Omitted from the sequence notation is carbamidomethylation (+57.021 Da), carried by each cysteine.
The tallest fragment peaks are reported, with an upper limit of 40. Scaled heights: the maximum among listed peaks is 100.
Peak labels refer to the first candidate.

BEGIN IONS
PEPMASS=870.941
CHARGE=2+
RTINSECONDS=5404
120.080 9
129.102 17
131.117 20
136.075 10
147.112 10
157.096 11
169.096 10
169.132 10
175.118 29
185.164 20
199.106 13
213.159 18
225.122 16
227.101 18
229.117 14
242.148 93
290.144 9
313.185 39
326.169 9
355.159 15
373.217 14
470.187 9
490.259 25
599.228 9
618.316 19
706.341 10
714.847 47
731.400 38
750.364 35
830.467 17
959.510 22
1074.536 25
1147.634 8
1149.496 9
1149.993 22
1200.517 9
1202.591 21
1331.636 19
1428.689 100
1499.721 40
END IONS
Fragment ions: y1 (175.118), y2 (290.144), y4 (490.259), y5 (618.316), y6 (731.400), y7 (830.467), y8 (959.510), y9 (1074.536), y10 (1202.591), y11 (1331.636), y12 (1428.689), y12²⁺ (714.847), y13 (1499.721), y13²⁺ (750.364), b2 (242.148), b3 (313.185), y12-NH3²⁺ (706.341), b2-NH3 (225.122), int. AP (169.096), int. VL-CO (185.164), int. PE-CO (199.106), int. VL (213.159), int. PE (227.101), int. EV (229.117), int. PEQ (355.159), int. PEQD (470.187), int. PEQDE (599.228)
First choice: IQAPEQDEVLQSIDR (almost certain, 99%)
Modifications: none
Matched intensity: 82%
Backbone bonds with an ion: 12 of 14
Protein: NCK interacting protein with SH3 domain (NCKIPSD, A0A671YPU9)
Protein positions: 56-70
Observed mass: 1739.867 Da
Residues the ladder does not order: I1-Q2, S12-I13

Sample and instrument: organism=Sparus aurata. Sample details: material: skin mucus; treatment: hypoxia. Proteins were subjected to digestion with trypsin. The measurements were made on Q Exactive.